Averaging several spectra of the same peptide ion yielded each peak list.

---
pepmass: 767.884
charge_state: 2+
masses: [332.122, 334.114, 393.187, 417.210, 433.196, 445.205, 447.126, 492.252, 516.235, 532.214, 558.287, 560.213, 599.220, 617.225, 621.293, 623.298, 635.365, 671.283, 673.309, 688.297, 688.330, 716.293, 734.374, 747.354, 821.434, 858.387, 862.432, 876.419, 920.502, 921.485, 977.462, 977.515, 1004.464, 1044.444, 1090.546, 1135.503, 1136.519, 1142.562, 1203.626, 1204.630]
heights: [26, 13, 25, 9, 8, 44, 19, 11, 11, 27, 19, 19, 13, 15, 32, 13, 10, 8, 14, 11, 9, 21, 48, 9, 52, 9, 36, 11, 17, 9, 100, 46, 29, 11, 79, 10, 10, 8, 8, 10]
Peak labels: 393.187 = y3 +SMR | 492.252 = y4 +V | 621.293 = y5 +E | 734.374 = y6 +L | 862.432 = y7 +Q | 977.462 = y8 +D | 1090.546 = y9 +I | 1203.626 = y10 +L | 332.122 = b3 +AME | 445.205 = b4 +L | 558.287 = b5 +I | 673.309 = b6 +D | 1142.562 = b10 | 417.210 = a4 | 1204.630 = y10 13C
Call: AMELIDQLEVSMR
ID confidence: 0.99
PTMs: none
Chemical formula: C64H111N17O22S2
Share of listed intensity explained: 53%
Backbone bonds with an ion: 8 of 12
Order taken from the database: A1-E3, S11-R13

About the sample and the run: Origin (species): Zea mays. Fragmentation | CID.